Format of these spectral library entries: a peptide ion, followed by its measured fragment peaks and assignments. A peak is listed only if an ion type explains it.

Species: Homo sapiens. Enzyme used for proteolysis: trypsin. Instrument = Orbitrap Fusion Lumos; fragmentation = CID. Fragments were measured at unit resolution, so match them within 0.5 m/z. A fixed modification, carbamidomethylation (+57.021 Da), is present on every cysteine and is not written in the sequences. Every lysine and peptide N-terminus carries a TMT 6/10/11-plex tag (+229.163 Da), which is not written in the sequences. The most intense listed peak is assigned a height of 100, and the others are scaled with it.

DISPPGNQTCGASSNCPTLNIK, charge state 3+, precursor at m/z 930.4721
peak 376.26 / 36 <y1>,
peak 458.02 / 33 <y6(2+)>,
peak 489.38 / 16 <y2>,
peak 538.03 / 12 <y7(2+)>,
peak 545.30 / 69 <b3>,
peak 546.27 / 20 <b3 iso1>,
peak 603.40 / 47 <y3>,
peak 604.39 / 15 <y3 iso1>,
peak 682.12 / 21 <y10(2+)>,
peak 714.53 / 17 <b12(2+)>,
peak 716.52 / 10 <y4>,
peak 746.19 / 16 <y12(2+)>,
peak 826.21 / 11 <y13(2+)>,
peak 876.83 / 10 <y14(2+)>,
peak 914.59 / 62 <y6>,
peak 915.57 / 40 <y6 iso1>,
peak 1038.53 / 14 <b8>,
peak 1039.45 / 11 <b8 iso1>,
peak 1074.60 / 23 <y7>,
peak 1075.64 / 17 <y7 iso1>,
peak 1123.32 / 57 <y19(2+)>,
peak 1139.55 / 14 <b9>,
peak 1188.59 / 12 <y8>,
peak 1189.64 / 11 <y8 iso1>,
peak 1207.93 / 100 <b21(2+)>,
peak 1275.62 / 11 <y9>,
peak 1276.65 / 10 <y9 iso1>,
peak 1299.59 / 12 <b10>,
peak 1362.71 / 11 <y10>,
peak 1363.66 / 12 <y10 iso1>,
peak 1427.61 / 18 <b12>,
peak 1428.58 / 20 <b12 iso1>
Estimated confidence: 0.99